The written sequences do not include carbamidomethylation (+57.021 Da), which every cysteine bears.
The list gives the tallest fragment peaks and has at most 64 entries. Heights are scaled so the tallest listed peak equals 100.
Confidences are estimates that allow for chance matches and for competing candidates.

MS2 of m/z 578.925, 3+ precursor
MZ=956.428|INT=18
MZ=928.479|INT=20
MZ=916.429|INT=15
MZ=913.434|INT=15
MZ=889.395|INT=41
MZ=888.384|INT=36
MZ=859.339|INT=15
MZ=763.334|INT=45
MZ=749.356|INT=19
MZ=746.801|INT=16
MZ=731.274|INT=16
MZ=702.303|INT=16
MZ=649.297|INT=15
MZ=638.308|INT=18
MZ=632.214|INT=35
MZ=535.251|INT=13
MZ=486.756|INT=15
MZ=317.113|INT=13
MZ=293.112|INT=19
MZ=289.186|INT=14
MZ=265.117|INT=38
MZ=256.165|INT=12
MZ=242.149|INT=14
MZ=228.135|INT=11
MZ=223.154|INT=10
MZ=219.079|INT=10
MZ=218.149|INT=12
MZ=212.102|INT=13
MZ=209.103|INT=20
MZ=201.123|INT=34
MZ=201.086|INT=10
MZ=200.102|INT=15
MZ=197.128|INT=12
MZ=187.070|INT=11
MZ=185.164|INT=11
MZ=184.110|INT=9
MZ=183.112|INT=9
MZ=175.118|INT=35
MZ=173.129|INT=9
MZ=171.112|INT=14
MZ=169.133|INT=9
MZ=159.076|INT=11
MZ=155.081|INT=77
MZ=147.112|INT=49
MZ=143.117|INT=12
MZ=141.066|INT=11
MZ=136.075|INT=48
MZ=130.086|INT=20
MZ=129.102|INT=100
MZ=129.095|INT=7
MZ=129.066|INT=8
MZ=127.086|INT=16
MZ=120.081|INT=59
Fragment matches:
129.102 y1-H2O
130.086 y1-NH3
147.112 y1
201.123 y2-NH3
209.103 b2
218.149 y2
289.186 y3
535.251 y5
632.214 b5
649.297 y7
763.334 y8
859.339 b7
Leading candidate: AHM[+15.9949]M[+15.9949]EVQINGGDMAAK
Certainty: 99%
Elemental formula: C69H115N21O25S3; Calculated mass: 1733.7535 Da; Intensity explained: 32%; Bonds covered: 9 of 15; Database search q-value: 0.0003; Observed mass: 1733.753 Da; Order taken from the database: A1-H2, M3-E5, V6-Q7, D12-M13

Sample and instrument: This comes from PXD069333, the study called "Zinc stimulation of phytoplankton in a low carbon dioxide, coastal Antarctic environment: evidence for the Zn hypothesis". Sample details: organism: marine phytoplankton community (marine metagenome); material: seawater particulate biomass on GFF filter; setting: coastal Antarctic surface ocean, shipboard incubation; treatment: zinc. Peptides were generated by digestion with trypsin. The data come from Orbitrap Fusion.